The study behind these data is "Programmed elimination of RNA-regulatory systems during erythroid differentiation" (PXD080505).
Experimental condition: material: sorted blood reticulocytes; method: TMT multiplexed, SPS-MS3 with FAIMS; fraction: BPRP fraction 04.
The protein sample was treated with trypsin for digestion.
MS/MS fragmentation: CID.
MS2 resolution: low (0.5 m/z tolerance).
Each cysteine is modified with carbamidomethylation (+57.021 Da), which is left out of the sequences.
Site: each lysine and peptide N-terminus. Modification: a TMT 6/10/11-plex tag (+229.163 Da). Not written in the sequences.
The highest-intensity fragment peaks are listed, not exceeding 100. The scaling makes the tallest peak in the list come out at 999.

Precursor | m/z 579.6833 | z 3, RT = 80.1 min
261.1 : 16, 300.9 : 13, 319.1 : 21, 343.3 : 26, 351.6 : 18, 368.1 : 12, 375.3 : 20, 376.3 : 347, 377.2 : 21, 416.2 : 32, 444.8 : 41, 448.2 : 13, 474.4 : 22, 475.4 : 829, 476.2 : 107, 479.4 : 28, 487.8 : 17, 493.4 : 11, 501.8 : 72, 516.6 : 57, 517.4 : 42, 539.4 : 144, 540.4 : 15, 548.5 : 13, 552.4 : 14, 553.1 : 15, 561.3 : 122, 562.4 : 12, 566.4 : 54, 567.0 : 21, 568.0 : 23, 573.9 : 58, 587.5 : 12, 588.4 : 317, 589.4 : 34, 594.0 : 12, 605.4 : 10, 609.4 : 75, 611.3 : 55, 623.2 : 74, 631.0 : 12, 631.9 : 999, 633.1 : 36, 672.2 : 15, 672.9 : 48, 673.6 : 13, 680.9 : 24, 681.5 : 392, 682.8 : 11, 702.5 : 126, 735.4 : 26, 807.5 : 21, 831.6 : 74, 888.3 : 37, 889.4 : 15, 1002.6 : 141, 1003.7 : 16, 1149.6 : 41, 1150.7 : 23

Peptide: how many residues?
It contains 11 residues.

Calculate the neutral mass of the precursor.
1736.028 Da [(m/z − 1.00728) × 3].

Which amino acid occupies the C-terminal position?
K, lysine.

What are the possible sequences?
LPVYEGNFIVK - firm

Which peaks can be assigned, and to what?
b9^2 = 631.9, y2 = 475.4, b10^2 = 681.5, y1 = 376.3, y3 = 588.4, b3 = 539.4, b7 = 1002.6, b4 = 702.5, y2 iso1 = 476.2, b5 = 831.6, b7^2 = 501.8, p-18^3 = 573.9, b8-18^2 = 566.4, b8 = 1149.6, y3 iso1 = 589.4, b1 = 343.3, y4 = 735.4, b8 iso1 = 1150.7, y1 iso1 = 377.2, b7 iso1 = 1003.7, b3 iso1 = 540.4

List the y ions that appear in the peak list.
y1, y2, y3 and y4.

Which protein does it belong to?
Lysosomal alpha-mannosidase (Man2b1, O09159, Mus musculus), residues 528 to 538.

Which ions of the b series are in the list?
b1, b3, b4, b5, b7, b8, b9 and b10.

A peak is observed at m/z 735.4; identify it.
The ion observed at m/z 735.4 is y4. It represents the last 4 residues (FIVK), charge 1+.